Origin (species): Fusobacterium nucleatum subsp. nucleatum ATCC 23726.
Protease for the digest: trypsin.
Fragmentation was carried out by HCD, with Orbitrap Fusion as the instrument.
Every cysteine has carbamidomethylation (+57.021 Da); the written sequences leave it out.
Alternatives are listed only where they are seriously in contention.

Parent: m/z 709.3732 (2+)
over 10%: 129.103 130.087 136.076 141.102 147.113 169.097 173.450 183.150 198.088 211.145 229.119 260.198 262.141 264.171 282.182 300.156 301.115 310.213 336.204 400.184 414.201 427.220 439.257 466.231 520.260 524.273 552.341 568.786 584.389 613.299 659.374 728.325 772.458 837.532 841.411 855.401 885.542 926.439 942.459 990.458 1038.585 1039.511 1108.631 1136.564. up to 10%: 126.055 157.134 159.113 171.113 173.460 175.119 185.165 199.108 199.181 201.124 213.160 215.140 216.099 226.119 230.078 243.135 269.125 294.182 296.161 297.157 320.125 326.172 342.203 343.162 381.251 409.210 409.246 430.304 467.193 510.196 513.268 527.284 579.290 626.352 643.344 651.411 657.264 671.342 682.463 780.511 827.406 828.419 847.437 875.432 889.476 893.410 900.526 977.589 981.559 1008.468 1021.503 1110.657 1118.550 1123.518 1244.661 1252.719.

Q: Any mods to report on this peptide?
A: No reportable modification.

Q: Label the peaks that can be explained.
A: 147.113 -> y1; 262.141 -> y2; 409.210 -> y3; 466.231 -> y4; 613.299 -> y5; 728.325 -> y6; 841.411 -> y7; 942.459 -> y8; 1039.511 -> y9; 520.260 -> y9++; 1136.564 -> y10; 568.786 -> y10++; 169.097 -> b2; 282.182 -> b3; 129.103 -> y1-H2O; 130.087 -> y1-NH3; 1021.503 -> y9-H2O; 1118.550 -> y10-H2O; 264.171 -> b3-H2O; 141.102 -> a2; 171.113 -> PT-CO internal; 183.150 -> PI-CO internal; 199.108 -> PT internal; 201.124 -> LD-CO internal; 211.145 -> PI internal; 215.140 -> TL internal; 229.119 -> LD internal; 296.161 -> PPT internal; 320.125 -> DFG internal; 409.246 -> IPPT internal; 427.220 -> PTLD internal; 467.193 -> DFGF internal; 524.273 -> PPTLD internal; 671.342 -> PPTLDF internal

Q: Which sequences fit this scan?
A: APIPPTLDFGFDK
Conf.: 99%
Close rivals: -

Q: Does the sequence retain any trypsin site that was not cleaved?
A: No missed sites.